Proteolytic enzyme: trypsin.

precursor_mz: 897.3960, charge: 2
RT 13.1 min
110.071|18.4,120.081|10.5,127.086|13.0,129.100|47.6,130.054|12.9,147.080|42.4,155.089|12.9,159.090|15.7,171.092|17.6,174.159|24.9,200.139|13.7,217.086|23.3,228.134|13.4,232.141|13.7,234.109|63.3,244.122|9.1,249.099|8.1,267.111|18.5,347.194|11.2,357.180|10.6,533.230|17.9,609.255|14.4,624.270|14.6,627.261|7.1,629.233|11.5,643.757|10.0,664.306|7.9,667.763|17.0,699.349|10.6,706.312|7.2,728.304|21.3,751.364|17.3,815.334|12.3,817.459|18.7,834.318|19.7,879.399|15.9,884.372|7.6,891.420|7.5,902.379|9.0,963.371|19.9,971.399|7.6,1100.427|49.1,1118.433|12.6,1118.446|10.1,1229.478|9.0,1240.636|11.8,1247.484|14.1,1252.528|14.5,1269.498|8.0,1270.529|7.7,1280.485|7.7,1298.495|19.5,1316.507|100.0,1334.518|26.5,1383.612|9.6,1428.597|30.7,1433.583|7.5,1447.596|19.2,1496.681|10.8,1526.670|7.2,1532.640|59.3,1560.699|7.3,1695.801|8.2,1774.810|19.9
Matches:
* NTM(+15.99)EHVSSSEESIISQ (0.98)
Modified residues: oxidation on M3
Molecular formula: C71H116N20O32S
Calculated mass: 1792.7785 Da
Order not fixed by the main ion series: N1-H5, S9-E10, S15-Q16
Peak labels:
* 110.071 = imm. H
* 217.086 = y2-NH3
* 234.109 = y2
* 347.194 = y3
* 629.233 = b5
* 664.306 = b6-CH4SO
* 667.763 = b12++
* 728.304 = b6
* 815.334 = b7
* 884.372 = b8-H2O
* 902.379 = b8
* 971.399 = b9-H2O
* 1100.427 = b10-H2O
* 1118.446 = b10
* 1229.478 = b11-H2O
* 1247.484 = b11
* 1316.507 = b12-H2O
* 1334.518 = b12
* 1383.612 = b13-CH4SO
* 1447.596 = b13
* 1496.681 = b14-CH4SO
* 1560.699 = b14